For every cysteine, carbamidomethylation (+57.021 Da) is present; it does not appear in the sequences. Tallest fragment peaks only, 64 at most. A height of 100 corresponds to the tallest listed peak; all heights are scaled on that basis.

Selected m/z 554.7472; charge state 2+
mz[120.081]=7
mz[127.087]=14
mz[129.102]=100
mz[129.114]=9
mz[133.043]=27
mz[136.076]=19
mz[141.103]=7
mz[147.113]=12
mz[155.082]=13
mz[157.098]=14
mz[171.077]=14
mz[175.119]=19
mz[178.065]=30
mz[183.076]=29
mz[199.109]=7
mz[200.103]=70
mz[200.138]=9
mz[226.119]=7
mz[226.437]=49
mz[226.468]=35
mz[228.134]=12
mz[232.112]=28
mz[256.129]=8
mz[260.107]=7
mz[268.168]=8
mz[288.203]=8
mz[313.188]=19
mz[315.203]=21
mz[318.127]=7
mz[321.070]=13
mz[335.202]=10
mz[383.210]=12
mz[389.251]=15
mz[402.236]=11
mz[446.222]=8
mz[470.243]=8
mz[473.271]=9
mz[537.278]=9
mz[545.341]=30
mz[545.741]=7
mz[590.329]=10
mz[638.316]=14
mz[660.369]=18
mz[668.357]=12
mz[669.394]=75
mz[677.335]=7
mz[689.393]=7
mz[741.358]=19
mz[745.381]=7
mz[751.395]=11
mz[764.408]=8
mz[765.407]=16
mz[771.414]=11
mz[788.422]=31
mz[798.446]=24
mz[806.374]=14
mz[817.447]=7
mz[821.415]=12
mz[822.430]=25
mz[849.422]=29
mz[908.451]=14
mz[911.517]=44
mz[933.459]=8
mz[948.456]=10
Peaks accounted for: 129.114 is imm. R; 133.043 is a1; 288.203 is y2; 321.070 is b2; 389.251 is y3; 545.341 is y5; 545.741 is parent-H2O++; 660.369 is y6; 788.422 is y7; 948.456 is y8
Peptide: CCQDGVTRL
Estimated probability: 90%
Other contenders: none
Mods: only the fixed ones; Molecular formula: C42H73N15O16S2; Precursor error: -0.2 ppm; Explained intensity: 14%; Bonds covered: 6 of 8; Residues the ladder does not order: G5-V6, R8-L9

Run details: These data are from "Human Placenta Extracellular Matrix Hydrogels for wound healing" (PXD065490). Sample origin: Homo sapiens. Experimental condition: material: decellularized placental extracellular matrix. The proteins underwent trypsin digestion. These spectra were measured on Orbitrap Exploris 480.